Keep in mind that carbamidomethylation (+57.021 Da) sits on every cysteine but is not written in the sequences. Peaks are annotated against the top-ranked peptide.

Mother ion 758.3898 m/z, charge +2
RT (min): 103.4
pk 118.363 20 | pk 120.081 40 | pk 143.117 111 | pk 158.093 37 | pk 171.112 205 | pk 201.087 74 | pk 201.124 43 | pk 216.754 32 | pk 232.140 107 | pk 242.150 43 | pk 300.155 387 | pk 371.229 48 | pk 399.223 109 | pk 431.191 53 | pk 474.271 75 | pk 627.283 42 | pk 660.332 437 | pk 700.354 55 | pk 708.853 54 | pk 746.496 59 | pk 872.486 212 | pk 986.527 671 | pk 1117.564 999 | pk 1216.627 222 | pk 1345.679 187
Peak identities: y2 at 232.140, y4 at 474.271, y6 at 660.332, y8 at 872.486, y9 at 986.527, y10 at 1117.564, y11 at 1216.627, y12 at 1345.679, y13++ at 708.853, b2 at 171.112, b3 at 300.155, b4 at 399.223, y1-NH3 at 158.093, y13-NH3++ at 700.354, b6-NH3 at 627.283, a2 at 143.117, a4 at 371.229, int(AE) at 201.087
Candidate sequences:
1. VAEVMNIVGEIEGR - highly likely, 90%
Molecular formula: C64H110N18O22S; Precursor mass error: -7.4 ppm; Backbone bonds with an ion: 9 of 13; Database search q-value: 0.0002; From protein: Ribose-phosphate pyrophosphokinase (prs, P65236); Organism: Staphylococcus aureus; Observed mass: 1514.765 Da; Peptide ends: one end was not made by the enzyme

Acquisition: Biological source: Staphylococcus aureus. Digestion of the proteins employed trypsin. Data were collected on Orbitrap Fusion Lumos.